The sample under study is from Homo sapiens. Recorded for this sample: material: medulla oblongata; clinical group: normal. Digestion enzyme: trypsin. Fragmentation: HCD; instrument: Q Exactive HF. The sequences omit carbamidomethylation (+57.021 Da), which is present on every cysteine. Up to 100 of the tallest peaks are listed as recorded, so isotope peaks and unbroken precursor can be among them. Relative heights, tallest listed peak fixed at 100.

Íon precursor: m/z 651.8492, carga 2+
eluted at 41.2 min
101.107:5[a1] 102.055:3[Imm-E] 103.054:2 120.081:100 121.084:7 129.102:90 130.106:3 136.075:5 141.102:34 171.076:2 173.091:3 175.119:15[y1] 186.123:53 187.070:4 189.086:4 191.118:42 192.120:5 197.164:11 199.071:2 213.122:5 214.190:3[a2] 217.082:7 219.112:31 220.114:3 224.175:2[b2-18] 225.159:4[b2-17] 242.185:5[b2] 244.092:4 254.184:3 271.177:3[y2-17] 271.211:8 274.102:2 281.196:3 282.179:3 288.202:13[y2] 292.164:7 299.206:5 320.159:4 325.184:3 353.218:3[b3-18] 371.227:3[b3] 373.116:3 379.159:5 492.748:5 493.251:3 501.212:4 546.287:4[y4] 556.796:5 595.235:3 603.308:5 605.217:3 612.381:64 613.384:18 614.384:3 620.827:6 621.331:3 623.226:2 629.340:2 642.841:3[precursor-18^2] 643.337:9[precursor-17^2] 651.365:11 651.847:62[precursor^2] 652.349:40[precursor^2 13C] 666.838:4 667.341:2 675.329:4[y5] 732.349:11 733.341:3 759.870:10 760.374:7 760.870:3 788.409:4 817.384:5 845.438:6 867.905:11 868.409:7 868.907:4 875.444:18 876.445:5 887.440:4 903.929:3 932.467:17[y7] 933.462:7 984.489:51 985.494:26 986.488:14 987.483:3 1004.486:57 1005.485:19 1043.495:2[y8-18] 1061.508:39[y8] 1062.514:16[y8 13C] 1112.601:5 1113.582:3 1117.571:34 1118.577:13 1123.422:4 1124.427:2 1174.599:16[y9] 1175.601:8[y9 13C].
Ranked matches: {"KLEKEEEEIR": "99%"}
PTMs: none
Theoretical neutral mass: 1301.6827 Da
Mass error: +0.9 ppm
Probable co-eluting peptide: FATDGEGYKPCDPQVIR [z=3] - b2 at 219.112, b3 at 320.159, y5 at 612.381, y7 at 887.440, y8 at 984.489